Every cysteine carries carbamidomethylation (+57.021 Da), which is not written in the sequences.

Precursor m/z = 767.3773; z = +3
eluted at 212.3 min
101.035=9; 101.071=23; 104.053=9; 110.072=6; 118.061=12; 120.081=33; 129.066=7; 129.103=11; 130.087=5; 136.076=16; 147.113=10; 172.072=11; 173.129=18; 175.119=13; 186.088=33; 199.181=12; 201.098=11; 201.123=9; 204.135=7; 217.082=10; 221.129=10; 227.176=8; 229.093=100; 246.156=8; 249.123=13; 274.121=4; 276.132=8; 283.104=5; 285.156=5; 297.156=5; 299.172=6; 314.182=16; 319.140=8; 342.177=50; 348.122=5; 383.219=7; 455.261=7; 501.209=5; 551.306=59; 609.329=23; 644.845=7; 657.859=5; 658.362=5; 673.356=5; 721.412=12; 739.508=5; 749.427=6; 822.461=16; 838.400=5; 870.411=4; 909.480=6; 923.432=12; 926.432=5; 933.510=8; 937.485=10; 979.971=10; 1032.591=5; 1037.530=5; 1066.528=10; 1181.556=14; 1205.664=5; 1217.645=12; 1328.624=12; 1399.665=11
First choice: (carb)-GQIIGNFQAFDEDTGLPAHAR (prob. 0.99)
Modified residues: carbamylation on the N-terminus | Precursor error: +5.2 ppm | Cleavages seen: 15 of 20 | Species: Homo sapiens
Assigned peaks:
| m/z | ion |
|---|---|
| 175.119 | y1 |
| 246.156 | y2 |
| 383.219 | y3 |
| 551.306 | y5 |
| 721.412 | y7 |
| 822.461 | y8 |
| 937.485 | y9 |
| 1066.528 | y10 |
| 1181.556 | y11 |
| 1328.624 | y12 |
| 1399.665 | y13 |
| 923.432 | y17 2+ |
| 979.971 | y18 2+ |
| 101.035 | b1 |
| 229.093 | b2 |
| 342.177 | b3 |
| 455.261 | b4 |
| 201.098 | a2 |
| 314.182 | a3 |
| 172.072 | internal GN |
| 199.181 | internal II-CO |
| 217.082 | internal DT |
| 227.176 | internal II |
| 276.132 | internal FQ |
| 285.156 | internal IGN |
| 319.140 | internal GNF |
| 101.071 | imm(Q) |
| 110.072 | imm(H) |
| 120.081 | imm(F) |

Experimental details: Source species: Homo sapiens. The sample: material: cell line; strain: SNU119. The protease used was trypsin. MS2 fragmentation method: HCD.